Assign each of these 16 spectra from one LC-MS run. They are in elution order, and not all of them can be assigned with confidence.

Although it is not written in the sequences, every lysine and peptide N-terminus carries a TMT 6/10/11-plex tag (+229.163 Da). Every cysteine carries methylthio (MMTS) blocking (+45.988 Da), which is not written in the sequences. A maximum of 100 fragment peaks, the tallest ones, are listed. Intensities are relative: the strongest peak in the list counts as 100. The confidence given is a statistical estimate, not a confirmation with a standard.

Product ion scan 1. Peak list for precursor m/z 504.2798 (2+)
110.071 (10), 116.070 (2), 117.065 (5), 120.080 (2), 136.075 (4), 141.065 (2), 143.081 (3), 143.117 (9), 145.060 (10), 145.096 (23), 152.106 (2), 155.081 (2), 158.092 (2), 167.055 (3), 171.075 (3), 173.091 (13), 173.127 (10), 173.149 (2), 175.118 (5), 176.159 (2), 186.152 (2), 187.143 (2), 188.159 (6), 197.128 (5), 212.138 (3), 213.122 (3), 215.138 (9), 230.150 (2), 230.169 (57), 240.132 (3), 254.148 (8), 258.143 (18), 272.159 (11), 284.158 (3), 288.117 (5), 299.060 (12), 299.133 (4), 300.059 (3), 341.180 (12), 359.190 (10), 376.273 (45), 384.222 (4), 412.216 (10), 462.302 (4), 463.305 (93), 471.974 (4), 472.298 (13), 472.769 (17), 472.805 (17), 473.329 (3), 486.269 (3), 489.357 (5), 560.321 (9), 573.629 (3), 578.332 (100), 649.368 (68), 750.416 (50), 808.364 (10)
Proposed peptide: unassigned

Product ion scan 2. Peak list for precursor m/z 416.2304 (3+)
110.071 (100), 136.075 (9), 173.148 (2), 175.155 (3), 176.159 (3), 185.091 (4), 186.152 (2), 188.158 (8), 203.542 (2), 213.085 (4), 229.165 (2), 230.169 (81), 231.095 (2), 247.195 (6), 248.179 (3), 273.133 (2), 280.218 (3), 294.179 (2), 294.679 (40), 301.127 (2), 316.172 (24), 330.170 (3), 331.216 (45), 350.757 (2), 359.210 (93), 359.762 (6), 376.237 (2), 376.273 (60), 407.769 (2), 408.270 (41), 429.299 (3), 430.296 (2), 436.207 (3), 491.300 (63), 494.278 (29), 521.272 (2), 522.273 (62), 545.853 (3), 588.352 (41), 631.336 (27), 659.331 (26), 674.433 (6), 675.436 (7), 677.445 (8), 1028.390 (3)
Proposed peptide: none found

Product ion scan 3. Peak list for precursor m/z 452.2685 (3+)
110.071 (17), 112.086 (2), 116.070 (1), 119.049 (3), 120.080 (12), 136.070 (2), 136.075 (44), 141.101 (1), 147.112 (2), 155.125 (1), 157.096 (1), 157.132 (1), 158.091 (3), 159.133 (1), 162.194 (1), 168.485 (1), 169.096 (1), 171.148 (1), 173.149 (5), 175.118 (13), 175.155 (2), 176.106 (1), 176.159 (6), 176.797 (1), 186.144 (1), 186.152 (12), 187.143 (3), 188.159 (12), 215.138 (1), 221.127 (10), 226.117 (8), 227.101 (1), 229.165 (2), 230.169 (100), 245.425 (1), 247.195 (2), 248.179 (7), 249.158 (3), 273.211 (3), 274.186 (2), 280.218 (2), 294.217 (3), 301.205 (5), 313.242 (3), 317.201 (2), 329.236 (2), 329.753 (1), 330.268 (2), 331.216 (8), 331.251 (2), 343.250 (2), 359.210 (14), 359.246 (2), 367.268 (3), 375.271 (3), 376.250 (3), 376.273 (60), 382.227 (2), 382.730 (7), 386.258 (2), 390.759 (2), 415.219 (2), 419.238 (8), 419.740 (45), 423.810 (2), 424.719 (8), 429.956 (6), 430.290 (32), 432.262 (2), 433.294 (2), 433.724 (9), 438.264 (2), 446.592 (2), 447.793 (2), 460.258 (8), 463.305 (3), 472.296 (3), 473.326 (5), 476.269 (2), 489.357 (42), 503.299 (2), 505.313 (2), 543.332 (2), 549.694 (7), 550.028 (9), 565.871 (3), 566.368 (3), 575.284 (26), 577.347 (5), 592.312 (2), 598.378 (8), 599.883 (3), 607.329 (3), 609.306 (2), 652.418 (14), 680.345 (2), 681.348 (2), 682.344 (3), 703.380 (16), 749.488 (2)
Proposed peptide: none found

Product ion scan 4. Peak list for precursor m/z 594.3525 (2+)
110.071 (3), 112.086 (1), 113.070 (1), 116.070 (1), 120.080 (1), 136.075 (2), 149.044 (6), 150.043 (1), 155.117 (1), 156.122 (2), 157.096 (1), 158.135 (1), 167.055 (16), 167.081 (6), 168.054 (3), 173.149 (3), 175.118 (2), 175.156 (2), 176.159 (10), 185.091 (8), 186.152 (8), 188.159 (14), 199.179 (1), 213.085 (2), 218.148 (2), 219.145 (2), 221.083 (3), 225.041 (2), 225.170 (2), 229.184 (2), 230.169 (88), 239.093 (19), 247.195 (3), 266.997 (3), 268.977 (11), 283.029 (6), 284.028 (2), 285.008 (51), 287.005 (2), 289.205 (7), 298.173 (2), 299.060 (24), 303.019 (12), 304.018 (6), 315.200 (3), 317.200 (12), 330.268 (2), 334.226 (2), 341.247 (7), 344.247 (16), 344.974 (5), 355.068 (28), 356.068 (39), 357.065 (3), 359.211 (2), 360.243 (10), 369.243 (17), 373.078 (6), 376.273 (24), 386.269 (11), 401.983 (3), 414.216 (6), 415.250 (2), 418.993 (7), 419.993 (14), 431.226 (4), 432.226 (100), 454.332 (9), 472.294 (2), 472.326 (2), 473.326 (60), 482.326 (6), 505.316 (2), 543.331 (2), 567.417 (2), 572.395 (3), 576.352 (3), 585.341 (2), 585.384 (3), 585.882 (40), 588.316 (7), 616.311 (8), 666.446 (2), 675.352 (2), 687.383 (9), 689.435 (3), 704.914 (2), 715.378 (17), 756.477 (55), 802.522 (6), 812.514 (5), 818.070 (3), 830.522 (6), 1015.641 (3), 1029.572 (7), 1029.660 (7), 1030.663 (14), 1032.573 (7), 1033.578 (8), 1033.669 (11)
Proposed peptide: SDPSVPK - 0.30; alternatively another sequence or form - 0.70
Annotated peaks:
230.17,cleaved tag
289.21,a1
317.20,b1
376.27,y1
414.22,b2-H2O
432.23,b2
473.33,y2
572.40,y3
585.34,prec-H2O 2+
588.32,a4
616.31,b4
687.38,a5
715.38,b5
756.48,y5

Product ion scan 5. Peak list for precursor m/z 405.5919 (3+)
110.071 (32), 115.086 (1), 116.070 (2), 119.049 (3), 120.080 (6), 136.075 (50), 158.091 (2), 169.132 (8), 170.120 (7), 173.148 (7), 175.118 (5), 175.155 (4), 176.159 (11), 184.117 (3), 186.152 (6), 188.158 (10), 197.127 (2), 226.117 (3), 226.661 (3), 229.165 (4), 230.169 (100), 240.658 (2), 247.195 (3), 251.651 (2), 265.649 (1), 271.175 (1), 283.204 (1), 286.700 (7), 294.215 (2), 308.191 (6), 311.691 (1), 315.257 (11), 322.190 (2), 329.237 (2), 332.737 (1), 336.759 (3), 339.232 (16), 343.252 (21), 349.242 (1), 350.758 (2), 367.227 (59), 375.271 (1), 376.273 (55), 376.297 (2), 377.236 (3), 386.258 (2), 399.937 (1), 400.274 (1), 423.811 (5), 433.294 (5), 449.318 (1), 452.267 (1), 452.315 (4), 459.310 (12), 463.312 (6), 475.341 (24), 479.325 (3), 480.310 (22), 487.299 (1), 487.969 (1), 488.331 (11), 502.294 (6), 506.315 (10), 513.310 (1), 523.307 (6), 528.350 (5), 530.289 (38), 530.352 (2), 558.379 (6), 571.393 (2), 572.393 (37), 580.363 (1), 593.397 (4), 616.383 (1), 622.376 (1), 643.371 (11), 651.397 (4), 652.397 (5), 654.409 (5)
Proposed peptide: none found

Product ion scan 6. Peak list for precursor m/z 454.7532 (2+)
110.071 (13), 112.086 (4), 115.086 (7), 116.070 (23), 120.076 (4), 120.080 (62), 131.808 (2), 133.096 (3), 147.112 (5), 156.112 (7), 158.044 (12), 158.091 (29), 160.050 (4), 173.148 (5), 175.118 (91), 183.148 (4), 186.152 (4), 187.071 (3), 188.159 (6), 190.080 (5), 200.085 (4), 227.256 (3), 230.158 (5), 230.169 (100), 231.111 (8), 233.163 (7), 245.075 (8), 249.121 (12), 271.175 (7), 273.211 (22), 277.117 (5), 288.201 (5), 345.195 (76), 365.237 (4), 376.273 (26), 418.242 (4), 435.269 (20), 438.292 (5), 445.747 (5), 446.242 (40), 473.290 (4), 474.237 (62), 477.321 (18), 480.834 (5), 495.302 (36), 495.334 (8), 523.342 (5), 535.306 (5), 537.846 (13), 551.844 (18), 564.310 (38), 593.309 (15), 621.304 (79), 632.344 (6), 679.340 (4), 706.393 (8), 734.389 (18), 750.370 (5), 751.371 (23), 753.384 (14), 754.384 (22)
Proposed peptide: no reliable match

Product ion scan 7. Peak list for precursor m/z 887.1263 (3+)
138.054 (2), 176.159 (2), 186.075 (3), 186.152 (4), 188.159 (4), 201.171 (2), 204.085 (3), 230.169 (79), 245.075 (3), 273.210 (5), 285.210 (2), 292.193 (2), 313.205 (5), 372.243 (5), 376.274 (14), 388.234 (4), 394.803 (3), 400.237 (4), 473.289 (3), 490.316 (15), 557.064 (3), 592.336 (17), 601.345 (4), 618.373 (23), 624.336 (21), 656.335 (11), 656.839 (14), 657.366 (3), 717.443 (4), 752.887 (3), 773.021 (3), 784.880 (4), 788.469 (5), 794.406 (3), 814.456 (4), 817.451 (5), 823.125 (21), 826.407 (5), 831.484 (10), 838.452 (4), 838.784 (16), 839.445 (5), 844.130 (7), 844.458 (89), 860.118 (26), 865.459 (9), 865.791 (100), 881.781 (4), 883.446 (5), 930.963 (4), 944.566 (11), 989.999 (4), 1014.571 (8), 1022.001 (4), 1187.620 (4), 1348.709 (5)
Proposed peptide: none found

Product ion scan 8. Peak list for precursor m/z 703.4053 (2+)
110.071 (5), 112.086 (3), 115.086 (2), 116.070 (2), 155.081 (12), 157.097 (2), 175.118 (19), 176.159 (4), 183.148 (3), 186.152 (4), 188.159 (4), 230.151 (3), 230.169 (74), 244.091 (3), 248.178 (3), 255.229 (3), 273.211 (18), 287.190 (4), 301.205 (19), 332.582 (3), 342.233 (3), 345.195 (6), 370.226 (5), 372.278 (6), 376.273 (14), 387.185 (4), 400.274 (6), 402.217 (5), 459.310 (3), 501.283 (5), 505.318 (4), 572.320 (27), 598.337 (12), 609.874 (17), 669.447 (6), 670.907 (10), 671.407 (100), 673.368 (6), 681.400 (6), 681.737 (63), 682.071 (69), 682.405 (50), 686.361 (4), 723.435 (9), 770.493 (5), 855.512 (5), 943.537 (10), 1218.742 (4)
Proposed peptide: AVGDTPIM(+15.99)K - 0.60; alternatively another sequence or form - 0.40
Annotated peaks:
230.17,cleaved tag
273.21,a1
301.21,b1
372.28,a2
376.27,y1
400.27,b2
459.31,y2-CH4SO
572.32,b4
669.45,y4-CH4SO
671.41,prec-CH4SO 2+
673.37,b5
770.49,y5-CH4SO

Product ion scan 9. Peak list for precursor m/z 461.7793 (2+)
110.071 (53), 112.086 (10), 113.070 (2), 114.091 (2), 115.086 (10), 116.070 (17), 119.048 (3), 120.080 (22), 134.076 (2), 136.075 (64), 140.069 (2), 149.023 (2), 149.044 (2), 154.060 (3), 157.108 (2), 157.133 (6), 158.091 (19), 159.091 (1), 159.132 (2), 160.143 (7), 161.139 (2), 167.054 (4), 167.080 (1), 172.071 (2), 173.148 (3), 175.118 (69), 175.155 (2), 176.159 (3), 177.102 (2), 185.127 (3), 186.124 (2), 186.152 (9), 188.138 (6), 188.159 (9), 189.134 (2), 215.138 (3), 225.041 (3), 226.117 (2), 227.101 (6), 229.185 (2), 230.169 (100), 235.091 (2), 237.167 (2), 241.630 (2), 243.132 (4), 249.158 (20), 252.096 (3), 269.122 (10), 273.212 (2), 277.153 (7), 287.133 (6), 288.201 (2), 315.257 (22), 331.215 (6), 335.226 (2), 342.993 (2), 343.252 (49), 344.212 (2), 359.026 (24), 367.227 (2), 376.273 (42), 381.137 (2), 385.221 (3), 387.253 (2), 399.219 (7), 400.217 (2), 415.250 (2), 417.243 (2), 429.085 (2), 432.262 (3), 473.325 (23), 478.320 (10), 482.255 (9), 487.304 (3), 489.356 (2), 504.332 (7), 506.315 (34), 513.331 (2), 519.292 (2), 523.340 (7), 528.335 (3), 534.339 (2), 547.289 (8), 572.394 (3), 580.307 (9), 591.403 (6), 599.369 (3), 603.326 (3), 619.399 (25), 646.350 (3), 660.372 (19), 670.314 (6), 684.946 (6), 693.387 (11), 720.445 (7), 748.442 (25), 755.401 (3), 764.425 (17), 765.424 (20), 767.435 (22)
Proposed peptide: unknown

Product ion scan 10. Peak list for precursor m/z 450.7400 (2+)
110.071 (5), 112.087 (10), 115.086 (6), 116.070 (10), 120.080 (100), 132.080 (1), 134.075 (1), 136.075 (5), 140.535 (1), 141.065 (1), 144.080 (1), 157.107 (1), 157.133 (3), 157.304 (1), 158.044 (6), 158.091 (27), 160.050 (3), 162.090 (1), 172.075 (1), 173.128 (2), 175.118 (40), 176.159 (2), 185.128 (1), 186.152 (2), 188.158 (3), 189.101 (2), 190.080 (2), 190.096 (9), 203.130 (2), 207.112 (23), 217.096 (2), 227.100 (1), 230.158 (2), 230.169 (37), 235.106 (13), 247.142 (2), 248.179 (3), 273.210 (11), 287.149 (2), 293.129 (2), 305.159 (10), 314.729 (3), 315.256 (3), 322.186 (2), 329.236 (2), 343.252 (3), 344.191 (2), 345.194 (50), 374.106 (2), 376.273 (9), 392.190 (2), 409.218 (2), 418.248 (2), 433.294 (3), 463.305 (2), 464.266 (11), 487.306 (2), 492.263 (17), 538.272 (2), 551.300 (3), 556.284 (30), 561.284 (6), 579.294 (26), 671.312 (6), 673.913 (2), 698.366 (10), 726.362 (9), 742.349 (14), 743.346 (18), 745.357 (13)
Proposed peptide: no confident match

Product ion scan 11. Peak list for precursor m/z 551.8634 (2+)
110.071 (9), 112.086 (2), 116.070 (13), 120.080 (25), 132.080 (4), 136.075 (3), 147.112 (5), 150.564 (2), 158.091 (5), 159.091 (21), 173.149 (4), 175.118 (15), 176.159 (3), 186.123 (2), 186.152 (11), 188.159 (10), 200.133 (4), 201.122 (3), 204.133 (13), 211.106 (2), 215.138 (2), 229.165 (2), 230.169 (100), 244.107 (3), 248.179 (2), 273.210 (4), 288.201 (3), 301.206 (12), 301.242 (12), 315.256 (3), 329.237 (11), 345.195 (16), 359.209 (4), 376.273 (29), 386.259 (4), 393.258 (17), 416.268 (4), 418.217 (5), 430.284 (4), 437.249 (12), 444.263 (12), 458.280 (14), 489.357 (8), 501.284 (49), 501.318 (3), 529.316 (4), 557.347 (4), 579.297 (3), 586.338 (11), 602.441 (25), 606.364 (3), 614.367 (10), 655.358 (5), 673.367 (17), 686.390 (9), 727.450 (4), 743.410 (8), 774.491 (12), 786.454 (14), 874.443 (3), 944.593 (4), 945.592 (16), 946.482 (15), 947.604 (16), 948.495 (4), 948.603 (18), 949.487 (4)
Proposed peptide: not identified

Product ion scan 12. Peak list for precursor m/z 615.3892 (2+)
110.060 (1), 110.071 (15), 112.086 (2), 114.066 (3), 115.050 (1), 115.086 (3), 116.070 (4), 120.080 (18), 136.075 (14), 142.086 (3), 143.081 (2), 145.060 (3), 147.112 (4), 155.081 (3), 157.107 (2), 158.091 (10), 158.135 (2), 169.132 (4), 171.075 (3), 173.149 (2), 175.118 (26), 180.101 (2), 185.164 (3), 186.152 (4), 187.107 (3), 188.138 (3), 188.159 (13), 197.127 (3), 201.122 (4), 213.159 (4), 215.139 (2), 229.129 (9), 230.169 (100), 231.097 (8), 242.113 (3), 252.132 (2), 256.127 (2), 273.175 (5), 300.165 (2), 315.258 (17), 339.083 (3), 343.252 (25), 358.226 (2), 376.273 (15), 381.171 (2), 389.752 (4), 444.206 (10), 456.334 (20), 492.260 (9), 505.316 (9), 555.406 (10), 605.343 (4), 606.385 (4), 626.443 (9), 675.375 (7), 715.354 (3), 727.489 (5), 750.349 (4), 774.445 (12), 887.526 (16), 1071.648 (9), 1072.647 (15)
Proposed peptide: LLVATSVAAR - 0.85; alternatively another sequence or form - 0.15
PTMs: only the fixed ones
Formula: C52[13C]4H101N14[15N]O15
Theoretical neutral mass: 1228.7706 Da
Annotated peaks:
112.09,imm(R-NH3)
157.11,y1-H2O
158.09,y1-NH3
175.12,y1
229.13,y2-NH3
230.17,cleaved tag
300.17,y3-NH3
315.26,a1
343.25,b1
456.33,b2
555.41,b3
606.39,prec-H2O 2+
626.44,b4
675.38,y7
727.49,b5
774.45,y8
887.53,y9

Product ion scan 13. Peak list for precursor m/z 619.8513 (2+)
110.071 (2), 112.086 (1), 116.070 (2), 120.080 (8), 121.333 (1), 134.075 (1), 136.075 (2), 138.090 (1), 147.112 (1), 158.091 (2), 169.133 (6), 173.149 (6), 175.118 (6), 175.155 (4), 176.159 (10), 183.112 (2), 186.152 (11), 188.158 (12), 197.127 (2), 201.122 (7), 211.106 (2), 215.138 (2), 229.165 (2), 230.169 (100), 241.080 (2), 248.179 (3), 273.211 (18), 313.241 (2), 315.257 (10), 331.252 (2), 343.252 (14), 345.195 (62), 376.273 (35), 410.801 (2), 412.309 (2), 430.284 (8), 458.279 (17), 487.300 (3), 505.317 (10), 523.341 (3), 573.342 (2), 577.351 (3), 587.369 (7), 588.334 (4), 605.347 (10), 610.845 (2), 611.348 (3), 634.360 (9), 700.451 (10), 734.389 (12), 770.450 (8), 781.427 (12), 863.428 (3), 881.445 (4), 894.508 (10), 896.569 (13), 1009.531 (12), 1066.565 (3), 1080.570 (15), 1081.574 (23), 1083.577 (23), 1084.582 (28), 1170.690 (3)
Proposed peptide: unknown

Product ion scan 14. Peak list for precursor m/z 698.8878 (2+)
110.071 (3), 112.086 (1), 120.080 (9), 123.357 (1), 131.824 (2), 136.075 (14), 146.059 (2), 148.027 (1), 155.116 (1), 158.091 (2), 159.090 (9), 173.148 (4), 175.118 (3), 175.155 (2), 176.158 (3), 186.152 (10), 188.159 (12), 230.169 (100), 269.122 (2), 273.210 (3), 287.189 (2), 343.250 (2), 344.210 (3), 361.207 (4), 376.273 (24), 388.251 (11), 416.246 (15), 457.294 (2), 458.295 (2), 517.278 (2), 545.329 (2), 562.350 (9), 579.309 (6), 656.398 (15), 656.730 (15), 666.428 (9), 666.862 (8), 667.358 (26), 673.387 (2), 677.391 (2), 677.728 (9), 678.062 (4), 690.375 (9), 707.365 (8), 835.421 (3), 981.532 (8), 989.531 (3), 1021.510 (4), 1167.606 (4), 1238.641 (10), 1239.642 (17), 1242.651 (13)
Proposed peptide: no peptide assigned

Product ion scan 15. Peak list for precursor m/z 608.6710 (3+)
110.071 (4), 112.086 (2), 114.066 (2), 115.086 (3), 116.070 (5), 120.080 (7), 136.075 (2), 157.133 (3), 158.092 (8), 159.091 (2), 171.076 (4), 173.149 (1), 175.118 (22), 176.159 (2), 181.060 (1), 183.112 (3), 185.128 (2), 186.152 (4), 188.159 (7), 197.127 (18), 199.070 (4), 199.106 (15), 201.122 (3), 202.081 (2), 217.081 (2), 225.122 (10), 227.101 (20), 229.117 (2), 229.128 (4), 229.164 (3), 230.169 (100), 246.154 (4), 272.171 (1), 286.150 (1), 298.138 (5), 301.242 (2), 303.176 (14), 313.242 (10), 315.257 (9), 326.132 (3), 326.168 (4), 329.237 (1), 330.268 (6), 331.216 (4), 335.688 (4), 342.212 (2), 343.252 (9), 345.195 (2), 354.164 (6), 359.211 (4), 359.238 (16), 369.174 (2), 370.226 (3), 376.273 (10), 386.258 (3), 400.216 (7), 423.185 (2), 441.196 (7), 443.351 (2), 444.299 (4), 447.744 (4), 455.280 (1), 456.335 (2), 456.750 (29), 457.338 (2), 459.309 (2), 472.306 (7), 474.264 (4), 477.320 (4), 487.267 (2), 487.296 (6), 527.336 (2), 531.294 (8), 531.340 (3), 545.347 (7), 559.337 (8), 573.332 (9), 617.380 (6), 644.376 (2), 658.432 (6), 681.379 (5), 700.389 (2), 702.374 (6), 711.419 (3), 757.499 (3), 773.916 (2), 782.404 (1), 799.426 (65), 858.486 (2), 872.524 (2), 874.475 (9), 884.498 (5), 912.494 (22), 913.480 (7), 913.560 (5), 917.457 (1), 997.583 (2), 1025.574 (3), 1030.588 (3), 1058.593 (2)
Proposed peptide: not identified
A peptide near this m/z would explain some peaks: TLTIVDTGIGM(+15.99)TK, charge 3, m/z 608.69; its peaks: y1 376.27, b2 444.30, y2 477.32, b3 545.35, b4 658.43, y4 681.38, b5 757.50, b6 872.52

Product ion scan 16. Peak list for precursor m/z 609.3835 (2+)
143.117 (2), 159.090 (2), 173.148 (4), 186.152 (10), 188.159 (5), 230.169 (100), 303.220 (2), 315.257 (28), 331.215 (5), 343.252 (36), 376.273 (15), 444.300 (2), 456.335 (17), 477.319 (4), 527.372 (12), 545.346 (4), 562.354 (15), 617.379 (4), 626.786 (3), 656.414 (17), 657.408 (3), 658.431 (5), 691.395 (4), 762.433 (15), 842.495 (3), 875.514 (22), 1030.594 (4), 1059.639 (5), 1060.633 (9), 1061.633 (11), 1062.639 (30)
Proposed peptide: no peptide assigned

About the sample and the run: The study's record names Mus musculus and Rattus norvegicus. The digesting enzyme was trypsin. Recorded on Q Exactive HF.